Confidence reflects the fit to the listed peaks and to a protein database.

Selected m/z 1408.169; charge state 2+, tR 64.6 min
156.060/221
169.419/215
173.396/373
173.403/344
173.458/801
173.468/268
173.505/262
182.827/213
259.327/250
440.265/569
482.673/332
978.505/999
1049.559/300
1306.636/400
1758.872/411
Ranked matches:
- ADGQSVGQANEPGAGAVQEAPQANQPPAR (confidence 60%)
- other (confidence 40%)
Neutral mass: 2814.323 Da
Ion assignments: y4 (440.27), y9 (978.51), y10 (1049.56), y12 (1306.64), y18 (1758.87)

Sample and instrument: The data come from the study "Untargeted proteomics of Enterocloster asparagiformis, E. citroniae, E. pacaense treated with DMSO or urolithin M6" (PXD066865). Study of urolithin metabolism by gut Enterocloster species. Cultures of E. asparagiformis, E. citroniae and E. pacaense were treated with urolithin M6 or DMSO vehicle, and untargeted proteomics was used to find proteins induced by the urolithin, leading to a 10-hydroxy urolithin dehydroxylase operon (uxd). Recorded for this sample: material: cell lysate; treatment: vehicle (DMSO); time: 4 h. The peptides result from digestion with trypsin. Acquired on Orbitrap Fusion.